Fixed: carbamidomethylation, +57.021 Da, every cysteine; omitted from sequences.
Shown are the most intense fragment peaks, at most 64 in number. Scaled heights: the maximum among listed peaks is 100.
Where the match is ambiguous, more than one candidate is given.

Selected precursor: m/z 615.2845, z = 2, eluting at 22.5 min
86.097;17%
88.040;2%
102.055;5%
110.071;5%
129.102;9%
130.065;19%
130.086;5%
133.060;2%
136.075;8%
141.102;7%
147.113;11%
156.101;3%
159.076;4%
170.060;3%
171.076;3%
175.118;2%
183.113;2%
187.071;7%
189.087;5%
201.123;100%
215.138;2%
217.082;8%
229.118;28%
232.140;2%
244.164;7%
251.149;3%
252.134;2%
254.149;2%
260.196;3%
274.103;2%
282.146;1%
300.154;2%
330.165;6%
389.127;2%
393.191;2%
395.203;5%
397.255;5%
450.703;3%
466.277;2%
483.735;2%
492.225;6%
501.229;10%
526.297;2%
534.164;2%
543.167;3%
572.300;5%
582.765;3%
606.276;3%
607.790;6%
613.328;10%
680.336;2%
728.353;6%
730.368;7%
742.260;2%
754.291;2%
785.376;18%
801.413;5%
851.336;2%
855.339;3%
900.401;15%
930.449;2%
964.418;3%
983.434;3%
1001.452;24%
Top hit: DITDGN[Deamidated]SEHLK [99%]
Formula: C50H80N14O22 | Mass error: -2.2 ppm | Intensity explained: 71% | From protein: Vesicular integral-membrane protein VIP36 (LMAN2, Q12907) | Location: 45-55 | Organism: Homo sapiens | Residues whose order the peaks leave open: D1-I2
Matched peaks:
| m/z | ion |
|---|---|
| 86.097 | imm. L/I |
| 88.040 | a(1) |
| 102.055 | imm. E |
| 110.071 | imm. H |
| 129.102 | y(1)-H2O |
| 130.086 | y(1)-NH3 |
| 147.113 | y(1) |
| 189.087 | internal TD-CO |
| 201.123 | a(2) |
| 215.138 | internal IT |
| 217.082 | internal TD |
| 229.118 | b(2) |
| 251.149 | internal HL |
| 260.196 | y(2) |
| 274.103 | internal TDG |
| 330.165 | b(3) |
| 389.127 | internal TDGN[Deamidated] |
| 393.191 | y(7)++ |
| 397.255 | y(3) |
| 450.703 | y(8)++ |
| 492.225 | y(9)-H2O++ |
| 501.229 | y(9)++ |
| 526.297 | y(4) |
| 606.276 | prec-H2O++ |
| 613.328 | y(5) |
| 728.353 | y(6) |
| 785.376 | y(7) |
| 900.401 | y(8) |
| 983.434 | y(9)-H2O |
| 1001.452 | y(9) |

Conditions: The analysed material came from Homo sapiens. Method development for a DNA pull-down combined with on-bead digestion and dimethyl labeling or label-free LC-MS/MS quantification to identify transcription factors binding specific DNA motifs. Pull-down conditions (digestion, detergent, extract and DNA amounts) are optimised with an SP1 motif, then applied to GATA1, RUNX1 and SP1 motifs in K562 cells, primary foreskin fibroblasts and PBMCs, alongside deep nuclear proteomes of K562 and PBMCs. Sample details: strain: K562; treatment: none (nuclear proteome); extract: nuclear extract, FASP digest; method: label-free, SAX fractionation; fraction: SAX pH 6. Fragmentation technique: HCD.